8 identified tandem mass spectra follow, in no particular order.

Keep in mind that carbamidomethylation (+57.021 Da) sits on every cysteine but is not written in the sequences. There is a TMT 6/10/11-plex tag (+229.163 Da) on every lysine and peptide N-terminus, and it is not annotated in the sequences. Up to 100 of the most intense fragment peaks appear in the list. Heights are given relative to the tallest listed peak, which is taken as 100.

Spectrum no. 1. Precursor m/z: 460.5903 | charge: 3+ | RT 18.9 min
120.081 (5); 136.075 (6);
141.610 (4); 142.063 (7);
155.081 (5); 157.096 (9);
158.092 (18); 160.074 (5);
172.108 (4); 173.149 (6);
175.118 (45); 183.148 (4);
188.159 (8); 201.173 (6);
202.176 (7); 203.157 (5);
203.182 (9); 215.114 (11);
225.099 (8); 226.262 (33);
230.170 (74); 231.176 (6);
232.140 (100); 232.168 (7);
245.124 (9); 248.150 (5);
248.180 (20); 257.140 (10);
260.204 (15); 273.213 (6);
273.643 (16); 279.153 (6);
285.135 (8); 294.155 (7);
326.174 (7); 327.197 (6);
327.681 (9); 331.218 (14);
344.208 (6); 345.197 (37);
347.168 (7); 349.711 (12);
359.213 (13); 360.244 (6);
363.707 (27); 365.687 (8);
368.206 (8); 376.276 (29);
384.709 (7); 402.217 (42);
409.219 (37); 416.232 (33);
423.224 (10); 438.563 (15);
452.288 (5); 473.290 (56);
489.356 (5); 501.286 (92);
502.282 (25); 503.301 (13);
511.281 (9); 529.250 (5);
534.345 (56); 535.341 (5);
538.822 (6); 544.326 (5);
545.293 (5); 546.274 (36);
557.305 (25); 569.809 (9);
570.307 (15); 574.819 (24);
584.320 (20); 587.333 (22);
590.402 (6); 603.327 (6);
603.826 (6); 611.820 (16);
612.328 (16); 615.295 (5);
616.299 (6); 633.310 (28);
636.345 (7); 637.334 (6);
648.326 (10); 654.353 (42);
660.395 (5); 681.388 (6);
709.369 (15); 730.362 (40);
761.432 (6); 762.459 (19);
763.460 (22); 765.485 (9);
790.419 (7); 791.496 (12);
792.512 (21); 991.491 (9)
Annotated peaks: {"y1 +R": 175.118, "y2 +G": 232.140, "y3 +D": 347.168, "y5 +PL": 557.305, "y5²⁺": 279.153, "y6 +P": 654.353, "y6²⁺": 327.681, "y10²⁺": 511.281, "b1 +E": 359.213, "b2 +G": 416.232, "b4 +PG": 570.307, "b5²⁺ +R": 363.707, "b9²⁺": 574.819, "b10²⁺ +G": 603.327, "y1-NH3": 158.092, "y2-NH3": 215.114, "y6-H2O": 636.345, "y6-NH3": 637.334, "y10-H2O²⁺": 502.282, "a1": 331.218, "internal GPGR": 368.206, "internal PPLD": 423.224, "cleaved tag": 230.170, "b10²⁺ iso1": 603.826}
Proposed peptides:
#1 EGPGRPPLDGR (confident, 99%)
Calculated monoisotopic mass: 1378.7520 Da

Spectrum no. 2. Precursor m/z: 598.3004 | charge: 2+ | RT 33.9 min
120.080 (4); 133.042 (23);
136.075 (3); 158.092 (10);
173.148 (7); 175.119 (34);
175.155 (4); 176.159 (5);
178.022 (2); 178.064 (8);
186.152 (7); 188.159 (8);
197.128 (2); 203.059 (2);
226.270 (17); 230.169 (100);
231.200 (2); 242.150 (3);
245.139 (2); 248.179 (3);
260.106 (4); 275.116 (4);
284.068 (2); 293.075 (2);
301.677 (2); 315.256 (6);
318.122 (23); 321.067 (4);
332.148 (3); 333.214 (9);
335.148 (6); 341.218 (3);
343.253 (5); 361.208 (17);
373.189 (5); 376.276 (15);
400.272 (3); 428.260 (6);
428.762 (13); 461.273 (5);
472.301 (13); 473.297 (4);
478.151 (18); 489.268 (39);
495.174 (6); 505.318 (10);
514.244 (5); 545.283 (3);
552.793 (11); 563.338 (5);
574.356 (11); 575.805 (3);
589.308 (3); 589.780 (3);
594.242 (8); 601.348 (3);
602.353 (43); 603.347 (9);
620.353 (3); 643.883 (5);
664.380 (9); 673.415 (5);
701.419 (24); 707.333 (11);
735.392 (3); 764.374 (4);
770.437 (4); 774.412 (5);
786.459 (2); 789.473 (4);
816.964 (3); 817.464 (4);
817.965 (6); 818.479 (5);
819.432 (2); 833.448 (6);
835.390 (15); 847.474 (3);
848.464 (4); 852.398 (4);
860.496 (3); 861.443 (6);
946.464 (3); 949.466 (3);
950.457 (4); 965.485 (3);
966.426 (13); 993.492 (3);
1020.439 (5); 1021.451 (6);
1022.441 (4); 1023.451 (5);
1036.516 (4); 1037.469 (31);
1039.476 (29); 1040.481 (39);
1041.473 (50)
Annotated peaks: {"y1 +R": 175.119, "y2 +C": 335.148, "y3 +C": 495.174, "y4 +V": 594.242, "y5 +L": 707.333, "y6 +Q": 835.390, "b1 +M": 361.208, "b2 +Q": 489.268, "b3 +L": 602.353, "b4 +V": 701.419, "b5 +C": 861.443, "y1-NH3": 158.092, "y2-NH3": 318.122, "y3-NH3": 478.151, "a1": 333.214, "a2": 461.273, "a3": 574.356, "a5": 833.448, "precursor-NH3²⁺": 589.780, "internal QLV": 341.218, "internal LVC": 373.189, "imm(C(cam))": 133.042, "cleaved tag": 230.169}
Proposed peptides:
#1 MQLVCCR (confident, 99%)
Calculated monoisotopic mass: 1194.5874 Da

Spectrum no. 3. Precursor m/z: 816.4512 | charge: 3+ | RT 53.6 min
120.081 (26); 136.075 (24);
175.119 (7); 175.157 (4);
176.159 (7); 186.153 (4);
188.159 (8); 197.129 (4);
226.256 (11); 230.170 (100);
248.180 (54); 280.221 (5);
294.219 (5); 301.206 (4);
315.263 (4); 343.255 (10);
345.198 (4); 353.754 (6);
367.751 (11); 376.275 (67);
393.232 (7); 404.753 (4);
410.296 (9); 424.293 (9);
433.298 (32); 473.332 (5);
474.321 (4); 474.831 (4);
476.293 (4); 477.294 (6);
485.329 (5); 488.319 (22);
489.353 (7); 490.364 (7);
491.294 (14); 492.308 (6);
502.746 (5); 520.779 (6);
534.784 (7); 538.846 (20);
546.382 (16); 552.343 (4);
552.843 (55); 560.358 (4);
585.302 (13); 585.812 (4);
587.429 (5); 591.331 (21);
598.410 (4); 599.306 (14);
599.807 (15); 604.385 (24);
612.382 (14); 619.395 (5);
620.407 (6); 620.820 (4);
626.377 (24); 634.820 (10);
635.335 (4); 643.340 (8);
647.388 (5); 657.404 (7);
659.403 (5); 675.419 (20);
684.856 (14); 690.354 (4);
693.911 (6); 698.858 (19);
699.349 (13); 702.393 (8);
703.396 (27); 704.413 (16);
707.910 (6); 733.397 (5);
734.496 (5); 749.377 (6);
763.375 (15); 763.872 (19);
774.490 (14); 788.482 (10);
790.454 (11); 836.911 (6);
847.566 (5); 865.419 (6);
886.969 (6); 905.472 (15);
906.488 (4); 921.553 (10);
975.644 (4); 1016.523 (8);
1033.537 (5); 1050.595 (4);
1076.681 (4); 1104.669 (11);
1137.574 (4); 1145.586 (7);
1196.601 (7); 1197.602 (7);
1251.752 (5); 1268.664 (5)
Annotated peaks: {"y1 +K": 376.275, "y2 +G": 433.298, "y3 +L": 546.382, "y4 +E": 675.419, "y5 +D": 790.454, "y6 +D": 905.472, "y7 +Q": 1033.537, "y8 +Y": 1196.601, "b1 +K": 587.429, "b1²⁺": 294.219, "b2 +F": 734.496, "b2²⁺": 367.751, "b3 +L": 847.566, "b3²⁺": 424.293, "b4 +Q": 975.644, "b4²⁺": 488.319, "b5 +E": 1104.669, "b5²⁺": 552.843, "b6 +F": 1251.752, "b6²⁺": 626.377, "b7²⁺ +Y": 707.910, "b10²⁺ +QDD": 886.969, "y4-H2O": 657.404, "y7-NH3": 1016.523, "a5": 1076.681, "imm(F)": 120.081, "imm(Y)": 136.075, "cleaved tag": 230.170, "y8 iso1": 1197.602}
Proposed peptides:
#1 KFLQEFYQDDELGK (confident, 99%)
Calculated monoisotopic mass: 2446.3353 Da

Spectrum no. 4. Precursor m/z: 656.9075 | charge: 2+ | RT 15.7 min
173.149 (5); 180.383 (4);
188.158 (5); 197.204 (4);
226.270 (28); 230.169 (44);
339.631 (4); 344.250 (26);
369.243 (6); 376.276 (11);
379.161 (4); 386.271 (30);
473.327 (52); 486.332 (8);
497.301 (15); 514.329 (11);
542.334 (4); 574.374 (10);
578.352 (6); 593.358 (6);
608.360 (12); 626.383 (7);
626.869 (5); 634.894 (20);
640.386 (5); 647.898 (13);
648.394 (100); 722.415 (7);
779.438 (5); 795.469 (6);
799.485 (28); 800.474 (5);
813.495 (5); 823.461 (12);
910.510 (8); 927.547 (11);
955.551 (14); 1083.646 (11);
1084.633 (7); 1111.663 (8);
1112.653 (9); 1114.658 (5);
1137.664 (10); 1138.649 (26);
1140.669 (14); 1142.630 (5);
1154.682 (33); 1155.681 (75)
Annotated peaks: {"y1 +K": 376.276, "y2 +P": 473.327, "y3 +T": 574.374, "y5 +PQ": 799.485, "y6 +Q": 927.547, "b1 +R": 386.271, "b2 +Q": 514.329, "y6-NH3": 910.510, "b2-NH3": 497.301, "b4-NH3": 722.415, "b5-NH3": 823.461, "a2": 486.332, "precursor-H2O²⁺": 647.898, "precursor-NH3²⁺": 648.394, "cleaved tag": 230.169}
Proposed peptides:
#1 RQPQTPK (fairly confident, 95%)
Calculated monoisotopic mass: 1311.8029 Da

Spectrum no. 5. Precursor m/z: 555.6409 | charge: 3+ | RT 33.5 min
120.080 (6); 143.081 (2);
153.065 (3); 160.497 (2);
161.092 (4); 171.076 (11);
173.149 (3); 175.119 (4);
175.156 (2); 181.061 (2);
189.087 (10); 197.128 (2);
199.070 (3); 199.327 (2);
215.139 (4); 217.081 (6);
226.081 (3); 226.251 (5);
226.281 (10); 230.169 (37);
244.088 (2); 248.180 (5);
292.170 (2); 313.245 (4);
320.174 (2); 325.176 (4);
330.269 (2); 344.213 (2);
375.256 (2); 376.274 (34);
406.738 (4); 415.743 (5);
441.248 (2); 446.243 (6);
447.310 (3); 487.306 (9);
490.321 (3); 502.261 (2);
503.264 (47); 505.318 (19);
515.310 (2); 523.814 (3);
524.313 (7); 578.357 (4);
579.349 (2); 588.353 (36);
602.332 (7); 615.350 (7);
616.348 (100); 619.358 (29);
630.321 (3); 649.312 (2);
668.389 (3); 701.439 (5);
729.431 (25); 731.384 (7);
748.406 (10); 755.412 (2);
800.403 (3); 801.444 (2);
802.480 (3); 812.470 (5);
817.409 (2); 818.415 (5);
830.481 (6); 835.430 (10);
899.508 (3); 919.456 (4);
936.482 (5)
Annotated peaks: {"y1 +K": 376.274, "y2 +E": 505.318, "y3 +N": 619.358, "y4 +E": 748.406, "y5 +S": 835.430, "y6 +T": 936.482, "b2 +SE": 446.243, "b3 +G": 503.264, "b4 +L": 616.348, "b5 +I": 729.431, "b6 +T": 830.481, "y2-H2O": 487.306, "y3-NH3": 602.332, "y4-NH3": 731.384, "y5-NH3": 818.415, "y6-NH3": 919.456, "b6-H2O": 812.470, "b7-H2O": 899.508, "a4": 588.353, "a5": 701.439, "a6": 802.480, "internal TS-CO": 161.092, "internal TS-H2O": 171.076, "internal TS": 189.087, "internal IT-H2O": 197.128, "internal SE-H2O": 199.070, "internal IT": 215.139, "internal SE": 217.081, "cleaved tag": 230.169}
Proposed peptides:
#1 SEGLITSENEK (confident, 99%)
Calculated monoisotopic mass: 1663.9034 Da

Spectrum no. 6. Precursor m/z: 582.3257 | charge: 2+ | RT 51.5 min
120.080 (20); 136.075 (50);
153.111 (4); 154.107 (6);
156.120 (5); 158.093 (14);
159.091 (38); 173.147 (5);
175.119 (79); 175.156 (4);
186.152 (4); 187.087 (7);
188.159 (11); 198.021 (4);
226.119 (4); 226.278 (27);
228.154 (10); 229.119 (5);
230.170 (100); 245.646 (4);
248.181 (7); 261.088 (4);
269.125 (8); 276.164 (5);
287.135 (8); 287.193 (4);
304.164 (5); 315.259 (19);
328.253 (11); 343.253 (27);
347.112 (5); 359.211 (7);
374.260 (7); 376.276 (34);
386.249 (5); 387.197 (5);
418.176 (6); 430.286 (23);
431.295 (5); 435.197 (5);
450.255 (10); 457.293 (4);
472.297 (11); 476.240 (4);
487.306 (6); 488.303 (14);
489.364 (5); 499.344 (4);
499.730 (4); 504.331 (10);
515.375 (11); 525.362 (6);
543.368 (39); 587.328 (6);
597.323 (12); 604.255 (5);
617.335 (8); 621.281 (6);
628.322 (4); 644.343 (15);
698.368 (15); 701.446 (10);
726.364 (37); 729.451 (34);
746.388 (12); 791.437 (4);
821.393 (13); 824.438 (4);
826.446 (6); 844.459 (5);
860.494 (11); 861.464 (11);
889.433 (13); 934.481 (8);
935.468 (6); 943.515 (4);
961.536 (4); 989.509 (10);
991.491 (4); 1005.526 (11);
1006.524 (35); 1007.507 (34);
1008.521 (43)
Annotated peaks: {"y1 +R": 175.119, "y2 +E": 304.164, "y3 +M": 435.197, "y4 +W": 621.281, "y6 +SL": 821.393, "b1 +L": 343.253, "b2 +S": 430.286, "b3 +L": 543.368, "b4 +W": 729.451, "b5 +M": 860.494, "y1-NH3": 158.093, "y2-NH3": 287.135, "y3-NH3": 418.176, "y4-NH3": 604.255, "b3-H2O": 525.362, "a1": 315.259, "a3": 515.375, "imm(W)": 159.091, "cleaved tag": 230.170}
Proposed peptides:
#1 LSLWMER (confident, 99%)
Calculated monoisotopic mass: 1162.6372 Da

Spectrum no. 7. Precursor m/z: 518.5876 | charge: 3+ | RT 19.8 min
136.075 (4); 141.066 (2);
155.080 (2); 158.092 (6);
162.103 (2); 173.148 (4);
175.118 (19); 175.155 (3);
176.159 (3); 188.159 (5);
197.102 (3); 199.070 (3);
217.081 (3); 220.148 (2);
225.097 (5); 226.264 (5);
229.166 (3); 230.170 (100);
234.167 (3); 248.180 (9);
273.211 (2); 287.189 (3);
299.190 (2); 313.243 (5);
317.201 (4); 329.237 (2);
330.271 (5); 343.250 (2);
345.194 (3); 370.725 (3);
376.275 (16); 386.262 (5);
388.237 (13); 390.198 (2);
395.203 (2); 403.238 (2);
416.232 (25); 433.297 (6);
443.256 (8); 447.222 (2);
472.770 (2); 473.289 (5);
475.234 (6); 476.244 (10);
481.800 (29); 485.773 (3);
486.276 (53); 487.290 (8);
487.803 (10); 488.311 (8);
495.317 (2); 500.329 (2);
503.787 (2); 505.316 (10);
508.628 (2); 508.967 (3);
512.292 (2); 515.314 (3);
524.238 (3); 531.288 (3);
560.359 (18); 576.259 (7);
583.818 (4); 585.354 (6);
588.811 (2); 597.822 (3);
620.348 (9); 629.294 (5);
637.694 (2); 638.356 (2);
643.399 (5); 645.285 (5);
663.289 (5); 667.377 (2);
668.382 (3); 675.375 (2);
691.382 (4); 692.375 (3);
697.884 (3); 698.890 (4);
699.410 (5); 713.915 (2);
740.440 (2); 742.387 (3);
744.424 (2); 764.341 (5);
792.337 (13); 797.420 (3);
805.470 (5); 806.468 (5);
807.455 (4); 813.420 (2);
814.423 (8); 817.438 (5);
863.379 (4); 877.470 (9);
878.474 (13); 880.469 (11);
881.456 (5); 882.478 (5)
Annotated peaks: {"y1 +K": 376.275, "y2 +E": 505.316, "y3 +D": 620.348, "y4 +A": 691.382, "b1 +C": 390.198, "b2 +G": 447.222, "b3 +E": 576.259, "b4 +S": 663.289, "b5 +E": 792.337, "b6 +A": 863.379, "y5-H2O": 744.424, "b4-H2O": 645.285, "a5": 764.341, "cleaved tag": 230.170}
Proposed peptides:
#1 CGESEAADEK (fairly confident, 90%)
Calculated monoisotopic mass: 1552.7445 Da

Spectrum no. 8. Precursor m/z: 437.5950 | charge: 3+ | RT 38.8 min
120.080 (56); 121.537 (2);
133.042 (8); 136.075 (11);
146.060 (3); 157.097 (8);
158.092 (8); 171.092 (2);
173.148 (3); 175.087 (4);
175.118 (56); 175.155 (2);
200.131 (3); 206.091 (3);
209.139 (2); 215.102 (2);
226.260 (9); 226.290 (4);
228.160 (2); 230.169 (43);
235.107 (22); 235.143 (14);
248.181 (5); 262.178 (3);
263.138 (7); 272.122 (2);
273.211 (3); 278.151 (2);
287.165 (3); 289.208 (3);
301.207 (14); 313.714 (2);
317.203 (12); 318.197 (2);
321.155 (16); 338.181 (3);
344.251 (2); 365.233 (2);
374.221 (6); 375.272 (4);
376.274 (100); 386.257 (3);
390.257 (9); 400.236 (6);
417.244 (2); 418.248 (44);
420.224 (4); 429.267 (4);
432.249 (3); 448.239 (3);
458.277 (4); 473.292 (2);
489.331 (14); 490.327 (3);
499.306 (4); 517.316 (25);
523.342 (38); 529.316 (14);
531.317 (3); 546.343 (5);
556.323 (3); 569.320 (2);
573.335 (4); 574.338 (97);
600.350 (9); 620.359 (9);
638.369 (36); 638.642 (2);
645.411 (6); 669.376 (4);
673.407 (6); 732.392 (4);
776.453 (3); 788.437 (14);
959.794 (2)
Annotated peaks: {"y1 +K": 376.274, "y2 +F": 523.342, "y2²⁺": 262.178, "y3 +D": 638.369, "b1 +S": 317.203, "b2 +T": 418.248, "b3 +V": 517.316, "b4 +G": 574.338, "b5 +V": 673.407, "b6 +D": 788.437, "y3-H2O": 620.359, "y5-H2O": 776.453, "b2-H2O": 400.236, "b3-H2O": 499.306, "b4-H2O": 556.323, "a1": 289.208, "a2": 390.257, "a4": 546.343, "a5": 645.411, "internal VG": 157.097, "internal VD": 215.102, "internal GVD": 272.122, "imm(F)": 120.080, "cleaved tag": 230.169}
Proposed peptides:
#1 STVGVDFK (confident, 99%)
Calculated monoisotopic mass: 1309.7647 Da

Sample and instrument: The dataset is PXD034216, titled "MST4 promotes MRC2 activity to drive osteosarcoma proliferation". Sample source (organism): Homo sapiens. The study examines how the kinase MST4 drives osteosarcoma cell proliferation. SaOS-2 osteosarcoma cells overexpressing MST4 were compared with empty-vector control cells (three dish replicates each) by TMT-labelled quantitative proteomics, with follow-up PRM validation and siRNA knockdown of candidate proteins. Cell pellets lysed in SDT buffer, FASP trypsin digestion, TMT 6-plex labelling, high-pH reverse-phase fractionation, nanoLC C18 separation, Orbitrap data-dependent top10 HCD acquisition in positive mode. The peptides come from proteins digested with trypsin. MS2 spectra: HCD, acquired on Orbitrap Fusion.